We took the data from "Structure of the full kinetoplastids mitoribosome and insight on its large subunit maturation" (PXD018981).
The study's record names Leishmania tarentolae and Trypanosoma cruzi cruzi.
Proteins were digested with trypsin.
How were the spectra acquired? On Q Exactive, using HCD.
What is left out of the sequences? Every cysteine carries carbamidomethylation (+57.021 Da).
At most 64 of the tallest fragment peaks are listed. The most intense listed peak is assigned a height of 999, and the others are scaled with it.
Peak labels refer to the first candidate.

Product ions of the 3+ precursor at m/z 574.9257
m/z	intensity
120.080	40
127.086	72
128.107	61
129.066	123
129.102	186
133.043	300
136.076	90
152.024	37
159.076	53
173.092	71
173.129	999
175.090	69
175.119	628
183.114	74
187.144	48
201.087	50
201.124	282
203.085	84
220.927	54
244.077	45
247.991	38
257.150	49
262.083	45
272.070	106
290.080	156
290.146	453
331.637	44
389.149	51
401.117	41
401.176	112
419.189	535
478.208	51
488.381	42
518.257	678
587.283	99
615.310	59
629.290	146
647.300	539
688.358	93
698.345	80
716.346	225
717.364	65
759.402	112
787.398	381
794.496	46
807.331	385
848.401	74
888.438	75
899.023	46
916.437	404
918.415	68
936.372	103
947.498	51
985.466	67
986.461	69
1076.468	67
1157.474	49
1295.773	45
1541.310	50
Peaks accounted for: 175.119 y1, 290.146 y2, 419.189 y3, 518.257 y4, 647.300 y5, 807.331 y6, 936.372 y7, 201.124 b2, 615.310 b5, 787.398 b7, 916.437 b8, 1076.468 b9, 401.176 y3-18, 629.290 y5-18, 183.114 b2-18, 698.345 b6-18, 173.129 a2, 759.402 a7, 888.438 a8, 173.092 int. TA, 201.087 int. AE, 262.083 int. EC-28, 272.070 int. EC-18, 290.080 int. EC, 389.149 int. CEV, 133.043 imm C(cam)
Best candidate: SLERETAECEVEDR (prob. 99%)
Theoretical neutral mass: 1721.7526 Da
Precursor error: +1.5 ppm
Backbone bonds with an ion: 9 of 13
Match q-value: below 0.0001
Taxon: Leishmania tarentolae
Precursor neutral mass: 1721.755 Da
Order taken from the database: S1-L2, E3-E5, T6-A7